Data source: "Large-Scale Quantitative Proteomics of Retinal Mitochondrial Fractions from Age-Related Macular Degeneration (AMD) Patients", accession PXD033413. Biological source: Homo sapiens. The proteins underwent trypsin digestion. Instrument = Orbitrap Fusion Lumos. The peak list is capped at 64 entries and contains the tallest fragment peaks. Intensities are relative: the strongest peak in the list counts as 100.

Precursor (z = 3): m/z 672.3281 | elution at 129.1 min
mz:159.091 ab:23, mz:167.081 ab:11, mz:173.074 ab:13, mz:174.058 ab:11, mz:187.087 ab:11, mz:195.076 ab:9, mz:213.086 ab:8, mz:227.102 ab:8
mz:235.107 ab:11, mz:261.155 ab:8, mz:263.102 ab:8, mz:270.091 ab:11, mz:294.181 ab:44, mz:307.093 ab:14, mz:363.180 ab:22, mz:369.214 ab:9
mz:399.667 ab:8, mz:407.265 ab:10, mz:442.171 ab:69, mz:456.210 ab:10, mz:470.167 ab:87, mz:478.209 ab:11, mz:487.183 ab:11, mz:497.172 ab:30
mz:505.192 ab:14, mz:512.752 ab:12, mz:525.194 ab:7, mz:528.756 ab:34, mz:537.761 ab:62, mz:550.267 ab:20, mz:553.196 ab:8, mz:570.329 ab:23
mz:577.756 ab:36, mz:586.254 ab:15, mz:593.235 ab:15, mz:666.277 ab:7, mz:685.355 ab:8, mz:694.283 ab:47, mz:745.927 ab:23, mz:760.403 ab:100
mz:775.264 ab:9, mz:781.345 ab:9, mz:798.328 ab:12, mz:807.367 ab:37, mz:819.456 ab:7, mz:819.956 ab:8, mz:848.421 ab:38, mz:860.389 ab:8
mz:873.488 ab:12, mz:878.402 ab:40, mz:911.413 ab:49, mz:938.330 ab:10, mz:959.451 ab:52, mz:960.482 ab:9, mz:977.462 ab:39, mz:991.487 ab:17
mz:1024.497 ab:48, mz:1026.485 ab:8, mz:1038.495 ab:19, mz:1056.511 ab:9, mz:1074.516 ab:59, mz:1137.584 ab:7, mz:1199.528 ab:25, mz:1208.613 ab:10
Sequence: VAHM[Oxidation]MPDILLALTDDMGR
Probability correct: 55%
Could also be: VAHMM[Oxidation]PDILLALTDDMGR (45%)
The doubt is over which residue is modified.
Species: Homo sapiens
Fragment annotation for the first candidate: y3 (363.180), b7(2+) (399.667), b8(2+) (456.210), y4 (478.209), internal AHM[Oxidation]M (487.183), b9(2+) (512.752), b5 (586.254), y5 (593.235), y6 (694.283), b7 (798.328), y7 (807.367), y8-H2O (860.389), y8 (878.402), b8 (911.413), y9 (991.487), b9 (1024.497), b10 (1137.584), b11 (1208.613)